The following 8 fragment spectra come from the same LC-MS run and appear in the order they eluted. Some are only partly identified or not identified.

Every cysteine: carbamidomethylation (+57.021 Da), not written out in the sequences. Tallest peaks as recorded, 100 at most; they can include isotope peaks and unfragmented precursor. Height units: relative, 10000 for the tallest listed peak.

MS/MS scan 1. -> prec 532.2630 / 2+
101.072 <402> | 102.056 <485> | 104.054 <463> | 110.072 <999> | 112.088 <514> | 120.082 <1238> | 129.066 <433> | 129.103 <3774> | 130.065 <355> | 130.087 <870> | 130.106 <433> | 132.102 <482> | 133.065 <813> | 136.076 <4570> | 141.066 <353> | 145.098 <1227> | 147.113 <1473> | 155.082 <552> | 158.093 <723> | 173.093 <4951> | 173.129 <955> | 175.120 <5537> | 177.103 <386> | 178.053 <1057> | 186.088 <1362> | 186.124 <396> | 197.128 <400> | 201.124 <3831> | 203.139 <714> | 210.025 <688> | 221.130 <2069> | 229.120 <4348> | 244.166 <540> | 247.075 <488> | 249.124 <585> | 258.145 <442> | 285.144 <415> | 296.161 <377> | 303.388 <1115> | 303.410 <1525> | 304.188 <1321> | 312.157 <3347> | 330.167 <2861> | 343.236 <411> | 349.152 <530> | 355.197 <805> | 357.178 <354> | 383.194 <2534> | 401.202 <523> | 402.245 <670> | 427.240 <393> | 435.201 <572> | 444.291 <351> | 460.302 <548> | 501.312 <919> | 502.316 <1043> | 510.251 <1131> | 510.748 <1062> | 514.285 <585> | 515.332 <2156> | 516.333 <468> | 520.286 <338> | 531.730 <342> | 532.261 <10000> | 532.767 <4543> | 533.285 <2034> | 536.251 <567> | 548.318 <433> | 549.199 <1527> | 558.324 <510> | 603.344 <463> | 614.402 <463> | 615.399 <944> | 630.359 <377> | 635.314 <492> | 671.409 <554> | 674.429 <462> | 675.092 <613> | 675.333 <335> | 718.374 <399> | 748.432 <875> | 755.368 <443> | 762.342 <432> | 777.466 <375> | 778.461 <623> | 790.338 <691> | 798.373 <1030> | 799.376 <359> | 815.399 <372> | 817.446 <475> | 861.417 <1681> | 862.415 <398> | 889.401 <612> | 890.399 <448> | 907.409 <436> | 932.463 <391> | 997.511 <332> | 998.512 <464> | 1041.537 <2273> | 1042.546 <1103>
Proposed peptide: TFYDAAVVR with a sodium ion in place of a proton (+21.982 Da); the site is not settled
Estimated probability: 90%
Could also be: nothing close
Fragment annotation:
112.088: R-NH3 immonium
120.082: F immonium
136.076: Y immonium
158.093: y_1-NH3
175.120: y_1
221.130: a_2
249.124: b_2
444.291: y_4
515.332: y_5
516.333: y_5 isotope
532.261: p^2+
532.767: p^2+ isotope
549.199: b_4
635.314: y_6-NH3
762.342: a_7
790.338: b_7
798.373: y_7-NH3
799.376: y_7-NH3 isotope
815.399: y_7
861.417: a_8
862.415: a_8 isotope
889.401: b_8
890.399: b_8 isotope

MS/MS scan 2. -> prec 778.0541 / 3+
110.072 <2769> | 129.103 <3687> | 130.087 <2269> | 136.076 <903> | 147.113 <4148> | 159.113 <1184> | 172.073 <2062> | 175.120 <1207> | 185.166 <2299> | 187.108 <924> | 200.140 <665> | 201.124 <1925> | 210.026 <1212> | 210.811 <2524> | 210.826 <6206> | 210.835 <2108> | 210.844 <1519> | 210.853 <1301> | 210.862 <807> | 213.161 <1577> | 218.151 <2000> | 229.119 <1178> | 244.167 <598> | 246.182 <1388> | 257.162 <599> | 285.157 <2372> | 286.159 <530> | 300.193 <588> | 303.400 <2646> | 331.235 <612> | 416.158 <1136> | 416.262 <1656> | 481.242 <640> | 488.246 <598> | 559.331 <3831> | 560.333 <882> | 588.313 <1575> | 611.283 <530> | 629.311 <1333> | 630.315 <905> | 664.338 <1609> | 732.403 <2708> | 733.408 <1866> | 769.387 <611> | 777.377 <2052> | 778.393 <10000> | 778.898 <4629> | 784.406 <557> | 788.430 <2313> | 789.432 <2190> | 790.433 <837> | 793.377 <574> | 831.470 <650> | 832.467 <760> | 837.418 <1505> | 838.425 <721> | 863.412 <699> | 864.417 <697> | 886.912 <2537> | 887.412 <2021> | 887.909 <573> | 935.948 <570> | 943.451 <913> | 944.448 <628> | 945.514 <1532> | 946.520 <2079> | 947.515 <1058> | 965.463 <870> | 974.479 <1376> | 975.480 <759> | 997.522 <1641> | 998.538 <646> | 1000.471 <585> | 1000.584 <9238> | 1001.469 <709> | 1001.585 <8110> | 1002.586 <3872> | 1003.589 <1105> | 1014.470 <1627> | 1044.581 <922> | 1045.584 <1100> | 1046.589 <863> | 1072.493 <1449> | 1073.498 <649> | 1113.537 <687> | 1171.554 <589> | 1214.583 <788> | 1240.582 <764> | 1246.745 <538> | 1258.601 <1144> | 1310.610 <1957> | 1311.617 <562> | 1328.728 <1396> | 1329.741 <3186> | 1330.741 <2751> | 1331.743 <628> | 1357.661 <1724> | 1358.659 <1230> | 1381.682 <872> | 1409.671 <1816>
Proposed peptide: VETGVREGDEVSVHYDPMIAK selected as M+1
Estimated probability: 99%
Could also be: nothing close
Fragment annotation:
110.072: H immonium
129.103: y_1-H2O
130.087: y_1-NH3
136.076: Y immonium
147.113: y_1
200.140: y_2-H2O
201.124: a_2
218.151: y_2
229.119: b_2
331.235: y_3
416.158: internal-HYD
559.331: y_5
560.333: y_5 isotope
837.418: y_7
838.425: y_7 isotope
886.912: b_16^2+
887.412: b_16^2+ isotope
887.909: b_16^2+ 2nd isotope
943.451: b_9
944.448: b_9 isotope
974.479: y_8
975.480: y_8 isotope
1072.493: b_10
1073.498: b_10 isotope
1171.554: b_11
1240.582: b_12-H2O
1258.601: b_12
1357.661: b_13
1358.659: b_13 isotope

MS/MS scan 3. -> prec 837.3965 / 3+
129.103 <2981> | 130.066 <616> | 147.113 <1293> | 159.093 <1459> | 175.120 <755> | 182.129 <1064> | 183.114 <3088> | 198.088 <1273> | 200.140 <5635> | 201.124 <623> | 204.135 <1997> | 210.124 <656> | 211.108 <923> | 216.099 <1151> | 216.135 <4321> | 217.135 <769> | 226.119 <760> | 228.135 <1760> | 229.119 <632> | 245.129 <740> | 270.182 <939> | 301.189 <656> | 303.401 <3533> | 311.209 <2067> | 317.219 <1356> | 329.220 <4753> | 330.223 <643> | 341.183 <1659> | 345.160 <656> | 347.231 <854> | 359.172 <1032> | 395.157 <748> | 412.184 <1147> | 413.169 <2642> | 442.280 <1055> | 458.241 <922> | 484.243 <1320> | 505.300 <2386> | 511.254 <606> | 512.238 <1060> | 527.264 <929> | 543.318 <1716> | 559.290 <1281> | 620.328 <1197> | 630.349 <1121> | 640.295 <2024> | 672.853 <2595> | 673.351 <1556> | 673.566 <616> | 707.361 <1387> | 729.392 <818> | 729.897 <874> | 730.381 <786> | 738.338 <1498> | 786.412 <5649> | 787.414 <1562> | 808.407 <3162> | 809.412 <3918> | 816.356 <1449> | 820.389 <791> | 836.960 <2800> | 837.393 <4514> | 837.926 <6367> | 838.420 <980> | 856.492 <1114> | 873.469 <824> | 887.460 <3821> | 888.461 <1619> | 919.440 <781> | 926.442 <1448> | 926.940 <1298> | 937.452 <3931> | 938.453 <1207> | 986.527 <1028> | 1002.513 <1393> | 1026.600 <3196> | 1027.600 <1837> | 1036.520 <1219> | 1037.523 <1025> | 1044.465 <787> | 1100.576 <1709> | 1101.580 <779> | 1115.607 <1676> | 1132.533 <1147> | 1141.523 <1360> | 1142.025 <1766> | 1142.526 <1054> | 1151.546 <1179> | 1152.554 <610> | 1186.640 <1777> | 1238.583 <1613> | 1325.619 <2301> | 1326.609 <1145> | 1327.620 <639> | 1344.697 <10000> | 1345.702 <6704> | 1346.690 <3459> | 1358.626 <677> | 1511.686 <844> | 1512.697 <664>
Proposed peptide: QVSDVEPDKWSSDVETSDGTSIK selected as M+1
Estimated probability: 99%
Could also be: nothing close
Fragment annotation:
129.103: y_1-H2O
147.113: y_1
159.093: W immonium
200.140: a_2
210.124: b_2-H2O
211.108: b_2-NH3
228.135: b_2
329.220: y_3-H2O
330.223: y_3-H2O isotope
341.183: internal-PDK
347.231: y_3
412.184: b_4-H2O
413.169: b_4-NH3
505.300: y_5
511.254: b_5-H2O
512.238: b_5-NH3
527.264: internal-PDKW
620.328: y_6
640.295: b_6-H2O
707.361: y_7
738.338: b_7-NH3
808.407: y_8
809.412: y_8 isotope
919.440: y_9-H2O
926.442: y_17^2+
926.940: y_17^2+ isotope
937.452: y_9
938.453: y_9 isotope
1036.520: y_10
1037.523: y_10 isotope
1141.523: y_21^2+
1142.025: y_21^2+ isotope
1142.526: y_21^2+ 2nd isotope
1151.546: y_11
1152.554: y_11 isotope
1238.583: y_12
1325.619: y_13
1358.626: b_12
1511.686: y_14
1512.697: y_14 isotope

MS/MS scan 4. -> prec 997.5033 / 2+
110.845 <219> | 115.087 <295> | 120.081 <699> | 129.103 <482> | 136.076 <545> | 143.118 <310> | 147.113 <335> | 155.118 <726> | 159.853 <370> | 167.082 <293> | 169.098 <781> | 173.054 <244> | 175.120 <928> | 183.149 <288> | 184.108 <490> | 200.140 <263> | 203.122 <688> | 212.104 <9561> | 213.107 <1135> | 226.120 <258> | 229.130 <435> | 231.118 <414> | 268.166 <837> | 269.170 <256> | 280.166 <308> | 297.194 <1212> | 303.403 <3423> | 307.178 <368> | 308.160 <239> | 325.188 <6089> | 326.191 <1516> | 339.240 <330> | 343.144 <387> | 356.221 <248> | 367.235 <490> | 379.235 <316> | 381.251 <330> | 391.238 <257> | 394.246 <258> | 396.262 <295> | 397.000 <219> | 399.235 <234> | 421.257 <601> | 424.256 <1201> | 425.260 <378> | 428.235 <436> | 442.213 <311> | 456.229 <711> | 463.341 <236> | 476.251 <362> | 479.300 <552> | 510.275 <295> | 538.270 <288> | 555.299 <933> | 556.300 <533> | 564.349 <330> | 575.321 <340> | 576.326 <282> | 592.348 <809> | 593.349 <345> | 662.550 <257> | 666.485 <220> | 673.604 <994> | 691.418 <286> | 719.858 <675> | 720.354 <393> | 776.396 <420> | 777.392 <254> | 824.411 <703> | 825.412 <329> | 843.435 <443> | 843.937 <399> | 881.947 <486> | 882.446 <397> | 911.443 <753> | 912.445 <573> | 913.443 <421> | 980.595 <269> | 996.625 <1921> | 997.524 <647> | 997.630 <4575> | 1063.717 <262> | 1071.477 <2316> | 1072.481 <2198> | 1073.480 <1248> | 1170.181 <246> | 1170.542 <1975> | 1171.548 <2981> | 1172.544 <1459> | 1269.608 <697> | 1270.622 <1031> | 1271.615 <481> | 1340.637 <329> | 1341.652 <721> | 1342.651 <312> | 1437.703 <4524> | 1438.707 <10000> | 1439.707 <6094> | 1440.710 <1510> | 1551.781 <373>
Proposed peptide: VMPNLPAVVCSGCSVFVR selected as M+2
Estimated probability: 99%
Could also be: nothing close
Fragment annotation:
120.081: F immonium
175.120: y_1
203.122: a_2
231.118: b_2
268.166: internal-PAV
269.170: internal-PAV isotope
325.188: internal-PNL
326.191: internal-PNL isotope
343.144: internal-MPN
367.235: internal-PAVV
381.251: internal-LPAV
421.257: y_3
442.213: b_4
456.229: internal-MPNL
538.270: b_5-NH3
555.299: b_5
556.300: b_5 isotope
592.348: internal-PNLPAV
593.349: internal-PNLPAV isotope
824.411: y_7
825.412: y_7 isotope
911.443: y_8
912.445: y_8 isotope
913.443: y_8 2nd isotope
1071.477: y_9
1072.481: y_9 isotope
1073.480: y_9 2nd isotope
1170.542: y_10
1171.548: y_10 isotope
1172.544: y_10 2nd isotope
1269.608: y_11
1270.622: y_11 isotope
1271.615: y_11 2nd isotope
1437.703: y_13
1438.707: y_13 isotope
1439.707: y_13 2nd isotope
1440.710: y_13 3rd isotope

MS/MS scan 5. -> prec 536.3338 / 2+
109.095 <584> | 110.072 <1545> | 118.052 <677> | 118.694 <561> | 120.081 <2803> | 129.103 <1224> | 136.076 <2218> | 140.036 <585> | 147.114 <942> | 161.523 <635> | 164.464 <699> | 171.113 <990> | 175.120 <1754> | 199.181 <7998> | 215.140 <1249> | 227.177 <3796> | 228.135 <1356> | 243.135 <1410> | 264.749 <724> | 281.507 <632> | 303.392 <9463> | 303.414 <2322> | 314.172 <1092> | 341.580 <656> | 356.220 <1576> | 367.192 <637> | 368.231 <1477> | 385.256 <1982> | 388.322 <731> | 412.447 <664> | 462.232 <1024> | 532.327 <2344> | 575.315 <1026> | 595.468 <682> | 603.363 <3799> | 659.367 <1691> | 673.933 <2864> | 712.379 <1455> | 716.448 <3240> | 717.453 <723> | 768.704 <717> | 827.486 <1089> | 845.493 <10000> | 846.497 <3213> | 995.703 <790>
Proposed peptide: IIEIAFPLR
Estimated probability: 99%
Could also be: nothing close
Fragment annotation:
120.081: F immonium
175.120: y_1
199.181: a_2
215.140: internal-IE-CO
227.177: b_2
243.135: internal-IE
314.172: internal-EIA
356.220: b_3
368.231: y_3-NH3
385.256: y_3
532.327: y_4
603.363: y_5
716.448: y_6
717.453: y_6 isotope
827.486: y_7-H2O
845.493: y_7
846.497: y_7 isotope

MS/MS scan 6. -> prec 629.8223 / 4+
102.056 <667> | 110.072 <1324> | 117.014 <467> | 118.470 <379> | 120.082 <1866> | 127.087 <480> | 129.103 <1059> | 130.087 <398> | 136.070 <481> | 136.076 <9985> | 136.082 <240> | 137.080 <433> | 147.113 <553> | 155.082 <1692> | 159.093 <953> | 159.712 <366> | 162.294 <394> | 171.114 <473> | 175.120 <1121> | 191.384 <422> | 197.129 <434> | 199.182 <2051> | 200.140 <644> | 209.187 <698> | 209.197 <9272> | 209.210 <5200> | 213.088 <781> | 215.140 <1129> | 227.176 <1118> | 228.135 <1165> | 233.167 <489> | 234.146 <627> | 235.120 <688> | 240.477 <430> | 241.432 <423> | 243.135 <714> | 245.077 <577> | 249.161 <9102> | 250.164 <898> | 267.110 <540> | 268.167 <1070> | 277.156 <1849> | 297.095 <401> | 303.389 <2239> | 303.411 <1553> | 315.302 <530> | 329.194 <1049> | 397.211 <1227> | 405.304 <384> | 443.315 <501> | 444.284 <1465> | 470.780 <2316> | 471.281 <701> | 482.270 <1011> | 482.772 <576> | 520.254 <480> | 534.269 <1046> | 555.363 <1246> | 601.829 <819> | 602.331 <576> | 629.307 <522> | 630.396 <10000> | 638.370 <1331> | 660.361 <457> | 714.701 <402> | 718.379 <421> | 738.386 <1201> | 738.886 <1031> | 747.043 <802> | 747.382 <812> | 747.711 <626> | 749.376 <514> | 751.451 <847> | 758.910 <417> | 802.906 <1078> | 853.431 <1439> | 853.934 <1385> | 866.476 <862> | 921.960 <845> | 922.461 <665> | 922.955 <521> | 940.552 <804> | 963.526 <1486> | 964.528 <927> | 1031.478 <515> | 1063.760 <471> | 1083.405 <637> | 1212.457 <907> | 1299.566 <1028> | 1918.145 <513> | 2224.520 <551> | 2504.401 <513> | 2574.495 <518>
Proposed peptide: YIPGLEHTECLFDWVGLRPGR selected as M+1
Estimated probability: 99%
Could also be: nothing close
Fragment annotation:
102.056: E immonium
110.072: H immonium
120.082: F immonium
136.076: Y immonium
137.080: Y immonium isotope
159.093: W immonium
175.120: y_1
249.161: a_2
250.164: a_2 isotope
268.167: internal-IPG
277.156: b_2
329.194: y_3
397.211: internal-PGLE
470.780: y_8^2+
471.281: y_8^2+ isotope
534.269: internal-PGLEH
601.829: y_10^2+
602.331: y_10^2+ isotope
638.370: y_6-NH3
738.386: y_12^2+
738.886: y_12^2+ isotope
747.043: y_19^3+
747.382: y_19^3+ isotope
747.711: y_19^3+ 2nd isotope
802.906: y_13^2+
853.431: y_14^2+
853.934: y_14^2+ isotope
921.960: y_15^2+
922.461: y_15^2+ isotope
922.955: y_15^2+ 2nd isotope
940.552: y_8

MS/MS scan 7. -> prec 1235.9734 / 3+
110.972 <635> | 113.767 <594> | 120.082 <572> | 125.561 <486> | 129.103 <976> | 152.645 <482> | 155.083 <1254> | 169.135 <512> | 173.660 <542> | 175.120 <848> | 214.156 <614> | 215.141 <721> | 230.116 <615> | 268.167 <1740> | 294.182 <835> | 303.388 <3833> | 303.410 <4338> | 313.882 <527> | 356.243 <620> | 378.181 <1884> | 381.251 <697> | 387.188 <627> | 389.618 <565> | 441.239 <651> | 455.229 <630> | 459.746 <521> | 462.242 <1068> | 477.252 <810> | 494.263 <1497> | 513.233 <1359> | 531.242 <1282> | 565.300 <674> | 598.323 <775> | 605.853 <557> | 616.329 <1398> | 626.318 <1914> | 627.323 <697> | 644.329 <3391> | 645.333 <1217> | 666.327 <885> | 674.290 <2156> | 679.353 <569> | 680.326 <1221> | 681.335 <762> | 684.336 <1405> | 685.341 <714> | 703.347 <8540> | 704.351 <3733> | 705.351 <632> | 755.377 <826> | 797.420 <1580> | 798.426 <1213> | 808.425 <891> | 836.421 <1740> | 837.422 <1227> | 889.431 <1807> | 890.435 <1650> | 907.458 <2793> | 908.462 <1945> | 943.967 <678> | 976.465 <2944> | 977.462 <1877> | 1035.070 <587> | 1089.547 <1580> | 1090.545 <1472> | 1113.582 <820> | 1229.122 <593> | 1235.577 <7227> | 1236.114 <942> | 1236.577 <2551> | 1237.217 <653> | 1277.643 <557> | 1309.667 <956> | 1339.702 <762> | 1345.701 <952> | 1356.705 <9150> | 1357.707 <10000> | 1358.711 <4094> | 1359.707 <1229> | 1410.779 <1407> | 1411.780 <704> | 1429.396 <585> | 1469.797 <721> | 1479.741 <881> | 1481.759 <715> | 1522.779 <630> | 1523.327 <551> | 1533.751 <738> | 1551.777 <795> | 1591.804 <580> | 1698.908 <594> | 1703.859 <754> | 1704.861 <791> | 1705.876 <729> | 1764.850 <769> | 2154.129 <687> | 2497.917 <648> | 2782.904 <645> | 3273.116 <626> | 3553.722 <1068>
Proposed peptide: DSGLTGLPPVAEADGVAPAGTQTQIPGLLSWPEVCAK selected as M+3
Estimated probability: 90%
Could also be: nothing close
Fragment annotation:
129.103: y_1-H2O
230.116: internal-AGT
268.167: internal-GLP
294.182: internal-PPV
378.181: y_3
381.251: internal-IPGL
455.229: internal-PAGTQ
477.252: y_4
494.263: internal-PPVAE
513.233: b_6-H2O
531.242: b_6
565.300: internal-PPVAEA
616.329: a_7
626.318: b_7-H2O
627.323: b_7-H2O isotope
644.329: b_7
645.333: b_7 isotope
703.347: y_6
704.351: y_6 isotope
705.351: y_6 2nd isotope
889.431: y_7
890.435: y_7 isotope
976.465: y_8
977.462: y_8 isotope
1089.547: y_9
1090.545: y_9 isotope
1356.705: y_12
1357.707: y_12 isotope
1358.711: y_12 2nd isotope
1359.707: y_12 3rd isotope
1469.797: y_13
1479.741: b_16
1481.759: y_29^2+
1698.908: y_15

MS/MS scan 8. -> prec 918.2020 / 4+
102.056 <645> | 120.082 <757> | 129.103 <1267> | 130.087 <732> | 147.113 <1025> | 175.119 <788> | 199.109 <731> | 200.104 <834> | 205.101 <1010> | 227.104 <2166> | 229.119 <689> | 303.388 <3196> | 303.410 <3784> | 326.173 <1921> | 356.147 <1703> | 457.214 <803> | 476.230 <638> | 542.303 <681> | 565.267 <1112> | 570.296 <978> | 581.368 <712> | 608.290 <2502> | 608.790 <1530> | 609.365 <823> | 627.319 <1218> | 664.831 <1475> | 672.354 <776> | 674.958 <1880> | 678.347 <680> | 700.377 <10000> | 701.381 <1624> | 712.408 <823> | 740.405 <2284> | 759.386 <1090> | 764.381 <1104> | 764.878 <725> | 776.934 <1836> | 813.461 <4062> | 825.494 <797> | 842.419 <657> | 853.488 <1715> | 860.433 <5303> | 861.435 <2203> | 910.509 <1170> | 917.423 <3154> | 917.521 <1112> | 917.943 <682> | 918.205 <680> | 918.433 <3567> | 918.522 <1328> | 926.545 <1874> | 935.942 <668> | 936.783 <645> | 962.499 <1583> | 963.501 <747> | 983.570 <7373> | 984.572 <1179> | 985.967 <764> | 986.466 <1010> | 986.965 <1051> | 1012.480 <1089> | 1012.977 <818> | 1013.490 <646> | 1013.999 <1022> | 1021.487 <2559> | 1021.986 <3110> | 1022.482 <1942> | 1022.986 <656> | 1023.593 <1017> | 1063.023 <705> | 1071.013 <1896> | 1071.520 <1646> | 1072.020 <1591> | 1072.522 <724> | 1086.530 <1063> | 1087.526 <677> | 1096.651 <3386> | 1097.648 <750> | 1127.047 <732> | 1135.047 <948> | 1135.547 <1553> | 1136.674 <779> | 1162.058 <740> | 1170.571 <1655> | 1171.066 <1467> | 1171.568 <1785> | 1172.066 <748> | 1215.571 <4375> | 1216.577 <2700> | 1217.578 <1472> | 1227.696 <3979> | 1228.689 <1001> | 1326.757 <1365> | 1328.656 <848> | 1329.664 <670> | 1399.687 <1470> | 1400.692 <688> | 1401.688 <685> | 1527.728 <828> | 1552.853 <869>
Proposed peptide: not identified

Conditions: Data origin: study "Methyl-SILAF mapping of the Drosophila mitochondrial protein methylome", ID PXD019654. The specimen is from Drosophila melanogaster. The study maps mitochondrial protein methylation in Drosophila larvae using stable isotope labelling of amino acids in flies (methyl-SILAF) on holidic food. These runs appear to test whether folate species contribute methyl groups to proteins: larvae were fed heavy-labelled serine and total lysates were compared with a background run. The protease used was trypsin. Fragmentation | HCD.